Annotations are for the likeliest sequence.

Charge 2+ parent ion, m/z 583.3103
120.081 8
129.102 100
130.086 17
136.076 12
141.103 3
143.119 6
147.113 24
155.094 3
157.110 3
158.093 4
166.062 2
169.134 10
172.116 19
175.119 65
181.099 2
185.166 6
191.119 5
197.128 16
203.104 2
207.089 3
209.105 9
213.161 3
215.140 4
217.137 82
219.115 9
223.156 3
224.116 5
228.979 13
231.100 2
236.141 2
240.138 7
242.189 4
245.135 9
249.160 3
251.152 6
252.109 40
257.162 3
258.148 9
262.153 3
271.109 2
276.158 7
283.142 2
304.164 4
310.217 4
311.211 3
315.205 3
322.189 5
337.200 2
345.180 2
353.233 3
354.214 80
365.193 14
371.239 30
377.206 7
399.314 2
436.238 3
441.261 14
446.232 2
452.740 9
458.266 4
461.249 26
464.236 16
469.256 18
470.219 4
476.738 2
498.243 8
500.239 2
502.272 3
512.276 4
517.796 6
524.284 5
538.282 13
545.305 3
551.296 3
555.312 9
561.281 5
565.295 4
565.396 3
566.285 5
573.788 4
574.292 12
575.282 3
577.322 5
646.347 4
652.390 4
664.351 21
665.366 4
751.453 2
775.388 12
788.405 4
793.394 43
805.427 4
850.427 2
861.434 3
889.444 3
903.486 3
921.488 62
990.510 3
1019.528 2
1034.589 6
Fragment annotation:
y1-18: 129.102
a2: 217.137
y8: 921.488
y7: 793.394
y8(2+): 461.249
y1: 147.113
y6: 664.351
y1-17: 130.086
y4: 464.236
y7-18: 775.388
y2-18: 258.148
b2: 245.135
y8-17(2+): 452.740
y3: 377.206
y2: 276.158
y9(2+): 517.796
y9: 1034.589
y5: 577.322
y6-18: 646.347
internal IKES: 458.266
b4: 502.272
y8-18: 903.486
internal KES: 345.180
y4-18: 446.232
Plausible peptides:
* MIKESISTEK [99%]
Modified residues: none; Elemental formula: C49H88N12O18S; Monoisotopic mass: 1164.6060 Da; Mass error: +0.0 ppm; Share of listed intensity explained: 45%; Cleavages seen: 9 of 9; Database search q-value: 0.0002; Neutral mass: 1164.606 Da; Residues the ladder does not order: none

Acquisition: Sample conditions: organism: Metallosphaera javensis; material: whole cells; treatment: none (host monoculture). The protein sample was treated with trypsin for digestion. MS instrument: Orbitrap Exploris 480 | fragmentation: HCD.